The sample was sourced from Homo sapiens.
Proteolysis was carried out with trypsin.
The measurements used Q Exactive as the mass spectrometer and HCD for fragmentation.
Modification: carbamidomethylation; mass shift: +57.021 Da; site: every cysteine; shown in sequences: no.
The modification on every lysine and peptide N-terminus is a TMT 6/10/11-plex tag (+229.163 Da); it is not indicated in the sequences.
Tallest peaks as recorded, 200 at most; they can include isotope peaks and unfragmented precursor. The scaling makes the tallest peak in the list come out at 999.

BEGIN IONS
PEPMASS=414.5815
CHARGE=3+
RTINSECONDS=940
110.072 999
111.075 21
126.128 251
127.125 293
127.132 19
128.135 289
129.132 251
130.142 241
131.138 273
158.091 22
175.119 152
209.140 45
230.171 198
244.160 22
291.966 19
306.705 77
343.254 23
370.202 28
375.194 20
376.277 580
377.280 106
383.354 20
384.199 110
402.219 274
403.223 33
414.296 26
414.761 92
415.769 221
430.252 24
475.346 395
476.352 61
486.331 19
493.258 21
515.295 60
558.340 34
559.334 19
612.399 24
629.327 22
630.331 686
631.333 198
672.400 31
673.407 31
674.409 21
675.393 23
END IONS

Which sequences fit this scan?
GDIDHVK, probability 99%

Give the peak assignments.
imm H = 110.072 | b4 = 630.331 | y1 = 376.277 | y2 = 475.346 | tag reporter = 127.125 | tag reporter = 128.135 | b2 = 402.219 | tag reporter = 131.138 | tag reporter = 129.132 | tag reporter = 126.128 | tag reporter = 130.142 | tag ion = 230.171 | b4 13C = 631.333 | b5 2+ = 384.199 | y1 13C = 377.280 | y3 2+ = 306.705 | y2 13C = 476.352 | b2 13C = 403.223 | y3 = 612.399 | imm H 13C = 111.075 | b5-H2O 2+ = 375.194 | tag reporter = 127.132

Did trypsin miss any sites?
Missed cleavages: none.

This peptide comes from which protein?
Leucine-rich PPR motif-containing protein, mitochondrial (LRPPRC, P42704), residues 281 to 287.

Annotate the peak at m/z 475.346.
m/z 475.346 = y2; the last 2 residues (VK), charge 1+.